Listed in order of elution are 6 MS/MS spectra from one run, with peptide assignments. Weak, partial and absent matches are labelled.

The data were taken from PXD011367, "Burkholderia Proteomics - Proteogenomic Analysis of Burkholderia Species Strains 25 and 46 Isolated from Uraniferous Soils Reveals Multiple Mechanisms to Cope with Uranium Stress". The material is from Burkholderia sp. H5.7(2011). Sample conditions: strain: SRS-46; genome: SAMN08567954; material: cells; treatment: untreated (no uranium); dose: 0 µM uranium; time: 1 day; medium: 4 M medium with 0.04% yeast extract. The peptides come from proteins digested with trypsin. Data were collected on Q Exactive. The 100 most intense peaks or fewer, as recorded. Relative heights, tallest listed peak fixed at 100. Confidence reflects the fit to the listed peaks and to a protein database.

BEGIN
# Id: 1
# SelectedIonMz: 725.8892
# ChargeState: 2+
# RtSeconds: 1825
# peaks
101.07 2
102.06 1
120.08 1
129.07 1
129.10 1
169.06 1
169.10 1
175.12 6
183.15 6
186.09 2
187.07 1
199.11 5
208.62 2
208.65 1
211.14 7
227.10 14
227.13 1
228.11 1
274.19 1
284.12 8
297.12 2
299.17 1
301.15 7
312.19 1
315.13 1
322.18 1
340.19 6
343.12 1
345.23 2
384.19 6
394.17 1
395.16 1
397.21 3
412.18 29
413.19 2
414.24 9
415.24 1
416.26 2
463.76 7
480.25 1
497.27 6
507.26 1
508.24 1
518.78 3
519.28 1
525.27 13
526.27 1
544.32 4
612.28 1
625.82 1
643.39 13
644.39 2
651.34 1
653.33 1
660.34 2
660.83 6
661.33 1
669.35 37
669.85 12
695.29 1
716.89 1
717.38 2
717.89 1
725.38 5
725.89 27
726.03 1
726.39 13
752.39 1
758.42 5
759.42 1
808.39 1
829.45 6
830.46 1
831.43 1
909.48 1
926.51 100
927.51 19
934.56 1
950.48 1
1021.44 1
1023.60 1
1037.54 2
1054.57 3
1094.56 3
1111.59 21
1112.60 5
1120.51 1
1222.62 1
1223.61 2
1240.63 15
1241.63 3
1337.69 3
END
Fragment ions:
175.12 → y(1) +R
758.42 → y(7)
829.45 → y(8) +A
926.51 → y(9) +P
463.76 → y(9)^2
1054.57 → y(10) +Q
1111.59 → y(11) +G
1240.63 → y(12) +E
1337.69 → y(13) +P
669.35 → y(13)^2
211.14 → b(2) +IP
340.19 → b(3) +E
397.21 → b(4) +G
525.27 → b(5) +Q
909.48 → y(9)-NH3
1037.54 → y(10)-NH3
518.78 → y(10)-H2O^2
1094.56 → y(11)-NH3
1222.62 → y(12)-H2O
1223.61 → y(12)-NH3
660.34 → y(13)-H2O^2
660.83 → y(13)-NH3^2
322.18 → b(3)-H2O
507.26 → b(5)-H2O
508.24 → b(5)-NH3
183.15 → a(2)
312.19 → a(3)
497.27 → a(5)
716.89 → parent-H2O^2
717.38 → parent-NH3^2
725.89 → parent^2
169.06 → int EG-H2O
169.10 → int PA
186.09 → int GQ
187.07 → int EG
199.11 → int PE-CO
227.10 → int PE
284.12 → int PEG
297.12 → int EGQ-H2O
315.13 → int EGQ
412.18 → int PEGQ
101.07 → immonium Q
102.06 → immonium E
228.11 → int PE isotope
413.19 → int PEGQ isotope
519.28 → y(10)-H2O^2 isotope
526.27 → b(5) isotope
661.33 → y(13)-NH3^2 isotope
669.85 → y(13)^2 isotope
717.89 → parent-NH3^2 isotope
726.39 → parent^2 isotope
759.42 → y(7) isotope
830.46 → y(8) isotope
927.51 → y(9) isotope
1112.60 → y(11) isotope
1241.63 → y(12) isotope
Candidate: IPEGQPAD[+14.0157]AQAAIR (prob. 45%); or IPEGQPADAQAAIR[+14.0157] (prob. 10%)
Precursor neutral mass: 1449.764 Da

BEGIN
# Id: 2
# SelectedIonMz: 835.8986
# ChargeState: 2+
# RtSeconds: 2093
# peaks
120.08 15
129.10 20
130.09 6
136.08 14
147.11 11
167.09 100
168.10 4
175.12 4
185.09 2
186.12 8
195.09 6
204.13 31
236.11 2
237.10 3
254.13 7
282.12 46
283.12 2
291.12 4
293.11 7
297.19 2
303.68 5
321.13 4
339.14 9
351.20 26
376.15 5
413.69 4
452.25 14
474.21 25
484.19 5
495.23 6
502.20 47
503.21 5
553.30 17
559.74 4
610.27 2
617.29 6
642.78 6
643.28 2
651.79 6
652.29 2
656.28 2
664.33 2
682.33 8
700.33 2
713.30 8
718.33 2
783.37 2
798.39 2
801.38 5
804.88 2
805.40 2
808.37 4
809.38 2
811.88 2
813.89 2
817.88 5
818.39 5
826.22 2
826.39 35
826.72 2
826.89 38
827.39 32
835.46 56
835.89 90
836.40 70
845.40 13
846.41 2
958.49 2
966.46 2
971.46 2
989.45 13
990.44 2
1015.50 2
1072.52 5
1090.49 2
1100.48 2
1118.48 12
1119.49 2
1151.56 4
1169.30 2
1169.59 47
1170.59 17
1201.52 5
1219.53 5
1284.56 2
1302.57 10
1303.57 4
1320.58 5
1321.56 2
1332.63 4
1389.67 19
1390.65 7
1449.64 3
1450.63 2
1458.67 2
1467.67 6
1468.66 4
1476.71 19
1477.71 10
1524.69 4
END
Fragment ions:
147.11 → y(1) +K
204.13 → y(2) +G
351.20 → y(3) +F
452.25 → y(4) +T
553.30 → y(5) +T
682.33 → y(6) +E
845.40 → y(7) +Y
958.49 → y(8) +I
1015.50 → y(9) +G
1072.52 → y(10) +G
1169.59 → y(11) +P
1332.63 → y(12) +Y
1389.67 → y(13) +G
1476.71 → y(14) +S
282.12 → b(2) +H[+57.0215]S
339.14 → b(3) +G
502.20 → b(4) +Y
656.28 → b(6) +PG
713.30 → b(7) +G
826.39 → b(8) +I
413.69 → b(8)^2
989.45 → b(9) +Y
495.23 → b(9)^2
1118.48 → b(10) +E
559.74 → b(10)^2
1219.53 → b(11) +T
610.27 → b(11)^2
1320.58 → b(12) +T
1467.67 → b(13) +F
1524.69 → b(14) +G
129.10 → y(1)-H2O
130.09 → y(1)-NH3
186.12 → y(2)-H2O
664.33 → y(6)-H2O
1151.56 → y(11)-H2O
1458.67 → y(14)-H2O
321.13 → b(3)-H2O
484.19 → b(4)-H2O
808.37 → b(8)-H2O
1100.48 → b(10)-H2O
1201.52 → b(11)-H2O
1302.57 → b(12)-H2O
651.79 → b(12)-H2O^2
1449.64 → b(13)-H2O
167.09 → a(1)
254.13 → a(2)
474.21 → a(4)
798.39 → a(8)
1090.49 → a(10)
835.89 → parent^2
293.11 → int YE
617.29 → int PGGIYE
120.08 → immonium F
136.08 → immonium Y
168.10 → a(1) isotope
283.12 → b(2) isotope
503.21 → b(4) isotope
652.29 → b(12)-H2O^2 isotope
809.38 → b(8)-H2O isotope
827.39 → b(8) isotope
836.40 → parent^2 isotope
846.41 → y(7) isotope
990.44 → b(9) isotope
1119.49 → b(10) isotope
1170.59 → y(11) isotope
1303.57 → b(12)-H2O isotope
1468.66 → b(13) isotope
1477.71 → y(14) isotope
Candidate: H[+57.0215]SGYPGGIYETTFGK (prob. 90%)
Precursor neutral mass: 1669.783 Da

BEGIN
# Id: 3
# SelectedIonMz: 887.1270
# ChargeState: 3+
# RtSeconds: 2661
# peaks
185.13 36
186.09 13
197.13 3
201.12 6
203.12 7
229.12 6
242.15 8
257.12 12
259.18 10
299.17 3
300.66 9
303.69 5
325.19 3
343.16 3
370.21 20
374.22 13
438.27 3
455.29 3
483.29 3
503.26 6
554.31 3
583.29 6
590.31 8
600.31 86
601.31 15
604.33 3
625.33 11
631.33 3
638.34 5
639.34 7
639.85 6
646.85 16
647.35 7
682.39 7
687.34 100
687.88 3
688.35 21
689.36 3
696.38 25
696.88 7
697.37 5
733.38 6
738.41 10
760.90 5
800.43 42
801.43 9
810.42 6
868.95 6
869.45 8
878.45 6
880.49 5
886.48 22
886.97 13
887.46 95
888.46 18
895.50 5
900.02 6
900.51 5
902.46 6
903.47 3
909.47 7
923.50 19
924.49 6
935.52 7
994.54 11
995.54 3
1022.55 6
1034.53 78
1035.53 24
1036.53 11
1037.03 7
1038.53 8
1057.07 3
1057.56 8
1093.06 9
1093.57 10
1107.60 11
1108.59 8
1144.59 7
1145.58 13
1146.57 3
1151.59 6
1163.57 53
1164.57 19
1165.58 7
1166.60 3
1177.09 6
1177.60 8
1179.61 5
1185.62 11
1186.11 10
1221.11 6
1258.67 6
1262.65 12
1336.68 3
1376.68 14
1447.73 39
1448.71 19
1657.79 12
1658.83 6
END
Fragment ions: no ion series assigned
Candidate: no reliable match
Precursor neutral mass: 2658.359 Da

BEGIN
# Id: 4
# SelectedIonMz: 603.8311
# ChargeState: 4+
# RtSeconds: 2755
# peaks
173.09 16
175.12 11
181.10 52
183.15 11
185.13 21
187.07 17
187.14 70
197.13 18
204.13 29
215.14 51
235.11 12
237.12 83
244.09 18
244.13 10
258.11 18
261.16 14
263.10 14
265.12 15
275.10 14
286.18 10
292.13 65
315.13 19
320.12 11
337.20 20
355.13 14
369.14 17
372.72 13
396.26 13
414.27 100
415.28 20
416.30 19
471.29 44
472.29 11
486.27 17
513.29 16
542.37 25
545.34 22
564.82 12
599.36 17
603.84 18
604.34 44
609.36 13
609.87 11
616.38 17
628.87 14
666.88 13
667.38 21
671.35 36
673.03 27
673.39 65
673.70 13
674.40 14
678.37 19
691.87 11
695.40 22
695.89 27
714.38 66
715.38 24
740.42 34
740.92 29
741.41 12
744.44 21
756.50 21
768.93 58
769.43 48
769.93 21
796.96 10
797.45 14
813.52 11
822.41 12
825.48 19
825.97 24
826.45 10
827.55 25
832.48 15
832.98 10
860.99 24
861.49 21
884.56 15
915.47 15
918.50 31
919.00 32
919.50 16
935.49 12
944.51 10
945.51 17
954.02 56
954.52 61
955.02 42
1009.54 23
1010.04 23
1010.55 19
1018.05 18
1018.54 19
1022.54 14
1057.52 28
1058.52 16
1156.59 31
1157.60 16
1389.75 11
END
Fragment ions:
204.13 → y(2) +GK
414.27 → y(4) +PL
542.37 → y(5) +K
756.50 → y(7) +TL
827.55 → y(8) +A
609.36 → y(11)^2 +FDK
695.40 → y(12)^2 +D[+57.0215]
768.93 → y(13)^2 +F
825.48 → y(14)^2 +L
860.99 → y(15)^2 +A
918.50 → y(16)^2 +D
954.02 → y(17)^2 +A
1018.05 → y(18)^2 +Q
215.14 → b(2) +IT
396.26 → y(4)-H2O
945.51 → y(17)-NH3^2
1009.54 → y(18)-NH3^2
197.13 → b(2)-H2O
187.14 → a(2)
258.11 → int ADA
286.18 → int ATL
315.13 → int QAD
415.28 → y(4) isotope
609.87 → y(11)^2 isotope
769.43 → y(13)^2 isotope
769.93 → y(13)^2 2nd isotope
861.49 → y(15)^2 isotope
919.00 → y(16)^2 isotope
919.50 → y(16)^2 2nd isotope
954.52 → y(17)^2 isotope
955.02 → y(17)^2 2nd isotope
1010.04 → y(18)-NH3^2 isotope
1010.55 → y(18)-NH3^2 2nd isotope
1018.54 → y(18)^2 isotope
Candidate: ITYQADALFD[+57.0215]FDKATLKPLGK (prob. 65%); or ITYQADALFDFD[+57.0215]KATLKPLGK (prob. 5%)
Precursor neutral mass: 2411.295 Da

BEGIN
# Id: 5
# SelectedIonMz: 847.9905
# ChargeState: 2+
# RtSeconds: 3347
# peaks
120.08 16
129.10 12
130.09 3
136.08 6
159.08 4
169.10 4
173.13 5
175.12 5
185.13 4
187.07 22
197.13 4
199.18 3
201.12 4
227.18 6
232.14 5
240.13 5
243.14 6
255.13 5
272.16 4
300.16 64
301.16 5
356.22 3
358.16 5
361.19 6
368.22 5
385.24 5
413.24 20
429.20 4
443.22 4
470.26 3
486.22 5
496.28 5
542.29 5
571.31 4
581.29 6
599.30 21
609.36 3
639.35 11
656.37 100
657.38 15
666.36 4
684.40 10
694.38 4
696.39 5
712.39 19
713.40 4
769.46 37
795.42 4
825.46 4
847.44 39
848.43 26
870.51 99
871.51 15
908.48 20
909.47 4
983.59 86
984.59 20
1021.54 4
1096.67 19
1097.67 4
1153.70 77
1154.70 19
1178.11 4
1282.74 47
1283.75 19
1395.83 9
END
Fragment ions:
175.12 → y(1) +R
361.19 → y(2) +E[+57.0215]
656.37 → y(5) +PVV
769.46 → y(6) +I
870.51 → y(7) +T
983.59 → y(8) +L
1096.67 → y(9) +L
1153.70 → y(10) +G
1282.74 → y(11) +E
1395.83 → y(12) +L
187.07 → b(2) +DA
300.16 → b(3) +L
413.24 → b(4) +L
542.29 → b(5) +E
599.30 → b(6) +G
712.39 → b(7) +L
443.22 → y(3)-NH3
639.35 → y(5)-NH3
581.29 → b(6)-H2O
694.38 → b(7)-H2O
159.08 → a(2)
272.16 → a(3)
385.24 → a(4)
571.31 → a(6)
684.40 → a(7)
185.13 → int AL
197.13 → int PV
199.18 → int LL-CO
227.18 → int LL
243.14 → int LE
356.22 → int LLE
301.16 → b(3) isotope
657.38 → y(5) isotope
713.40 → b(7) isotope
871.51 → y(7) isotope
984.59 → y(8) isotope
1097.67 → y(9) isotope
1154.70 → y(10) isotope
1283.75 → y(11) isotope
Candidate: DALLEGLLTIPVVE[+57.0215]R (prob. 75%)
Precursor neutral mass: 1693.966 Da

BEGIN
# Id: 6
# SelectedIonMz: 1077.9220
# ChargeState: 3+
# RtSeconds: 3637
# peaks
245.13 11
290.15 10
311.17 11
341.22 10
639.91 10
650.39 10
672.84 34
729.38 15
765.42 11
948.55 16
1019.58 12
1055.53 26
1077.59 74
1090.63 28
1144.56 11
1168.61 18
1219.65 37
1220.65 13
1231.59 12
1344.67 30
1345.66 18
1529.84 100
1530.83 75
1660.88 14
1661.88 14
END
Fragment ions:
650.39 → y(5)
948.55 → y(8) +NIA
1019.58 → y(9) +A
1090.63 → y(10) +A
1219.65 → y(11) +E
1529.84 → y(14) +PNV
765.42 → y(14)^2
1660.88 → y(15) +M
290.15 → b(3) +AAF
1231.59 → b(13)
1344.67 → b(14) +L
245.13 → int IM
311.17 → int PNV
341.22 → int NLL
1220.65 → y(11) isotope
1345.66 → b(14) isotope
1530.83 → y(14) isotope
1661.88 → y(15) isotope
Candidate: AAFPGTTLTGEANLLIMPNVEAANIAYNLLK selected as M+1 (prob. 90%)
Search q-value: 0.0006
Precursor neutral mass: 3230.744 Da (M+1 peak)